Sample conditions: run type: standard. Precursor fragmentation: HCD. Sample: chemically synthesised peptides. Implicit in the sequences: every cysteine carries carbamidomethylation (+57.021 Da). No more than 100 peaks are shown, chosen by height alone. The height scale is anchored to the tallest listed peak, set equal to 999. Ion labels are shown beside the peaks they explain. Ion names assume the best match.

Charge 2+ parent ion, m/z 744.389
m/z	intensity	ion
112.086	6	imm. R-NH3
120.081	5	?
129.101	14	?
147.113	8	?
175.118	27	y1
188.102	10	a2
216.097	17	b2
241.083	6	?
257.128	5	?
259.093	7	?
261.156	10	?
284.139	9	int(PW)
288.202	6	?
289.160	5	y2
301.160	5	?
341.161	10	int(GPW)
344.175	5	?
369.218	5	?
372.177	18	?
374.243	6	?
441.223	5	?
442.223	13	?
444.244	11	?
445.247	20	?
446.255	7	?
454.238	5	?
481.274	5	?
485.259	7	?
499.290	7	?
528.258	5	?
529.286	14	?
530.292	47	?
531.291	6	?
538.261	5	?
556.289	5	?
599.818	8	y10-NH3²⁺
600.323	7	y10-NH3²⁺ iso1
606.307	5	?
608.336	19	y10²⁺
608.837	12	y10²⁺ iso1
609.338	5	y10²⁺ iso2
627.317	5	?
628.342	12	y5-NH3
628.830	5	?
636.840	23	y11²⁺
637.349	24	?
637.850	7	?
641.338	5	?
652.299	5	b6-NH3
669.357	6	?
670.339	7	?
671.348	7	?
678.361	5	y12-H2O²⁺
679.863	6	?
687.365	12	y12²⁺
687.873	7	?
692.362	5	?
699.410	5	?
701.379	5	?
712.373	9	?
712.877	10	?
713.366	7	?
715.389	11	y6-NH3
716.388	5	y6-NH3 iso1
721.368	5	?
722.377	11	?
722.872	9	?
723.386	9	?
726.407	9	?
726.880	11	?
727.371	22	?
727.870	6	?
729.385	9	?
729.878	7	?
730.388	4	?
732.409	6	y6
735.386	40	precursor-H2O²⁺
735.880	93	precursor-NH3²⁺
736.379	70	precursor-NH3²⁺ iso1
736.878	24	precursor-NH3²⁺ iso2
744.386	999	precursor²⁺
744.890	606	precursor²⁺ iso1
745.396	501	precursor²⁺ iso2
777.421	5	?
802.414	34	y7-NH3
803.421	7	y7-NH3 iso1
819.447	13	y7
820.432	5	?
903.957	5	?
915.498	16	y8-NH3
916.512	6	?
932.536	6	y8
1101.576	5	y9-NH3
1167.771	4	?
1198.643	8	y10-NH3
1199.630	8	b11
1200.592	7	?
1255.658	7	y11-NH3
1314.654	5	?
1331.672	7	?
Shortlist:
1. NTGPWLSSSLRNR - 99%
Matched intensity: 83% | Residues the ladder does not order: P4-W5, S8-R11